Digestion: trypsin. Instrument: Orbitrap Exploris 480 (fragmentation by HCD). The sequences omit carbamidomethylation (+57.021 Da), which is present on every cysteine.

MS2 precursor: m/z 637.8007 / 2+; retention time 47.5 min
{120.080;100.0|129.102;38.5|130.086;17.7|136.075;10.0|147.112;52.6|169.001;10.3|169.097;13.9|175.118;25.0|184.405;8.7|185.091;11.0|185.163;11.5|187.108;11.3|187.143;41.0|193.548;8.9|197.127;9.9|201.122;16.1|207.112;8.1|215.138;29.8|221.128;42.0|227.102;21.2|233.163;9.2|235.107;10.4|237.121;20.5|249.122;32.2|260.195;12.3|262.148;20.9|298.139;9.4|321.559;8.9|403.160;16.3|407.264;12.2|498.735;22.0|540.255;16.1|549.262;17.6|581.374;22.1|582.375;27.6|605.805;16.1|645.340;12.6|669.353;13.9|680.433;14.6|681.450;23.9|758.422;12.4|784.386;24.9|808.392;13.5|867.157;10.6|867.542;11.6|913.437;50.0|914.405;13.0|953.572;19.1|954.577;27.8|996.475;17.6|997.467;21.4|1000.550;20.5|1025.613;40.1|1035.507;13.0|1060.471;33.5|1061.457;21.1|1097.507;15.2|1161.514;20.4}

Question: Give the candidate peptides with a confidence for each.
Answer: ITM[Oxidation]EDFDFLK (confidence 99%)

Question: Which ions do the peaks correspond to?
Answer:
* 120.080 = immonium F
* 129.102 = y1-H2O
* 130.086 = y1-NH3
* 147.112 = y1
* 187.143 = a2
* 197.127 = b2-H2O
* 215.138 = b2
* 260.195 = y2
* 407.264 = y3
* 605.805 = prec-CH4SO++
* 669.353 = y5
* 784.386 = y6
* 913.437 = y7
* 1060.471 = y8
* 1097.507 = y9-CH4SO
* 1161.514 = y9

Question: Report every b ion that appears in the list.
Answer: b2.

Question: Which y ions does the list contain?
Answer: y1, y2, y3, y5, y6, y7, y8 and y9.

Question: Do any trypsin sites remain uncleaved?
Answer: No site was missed.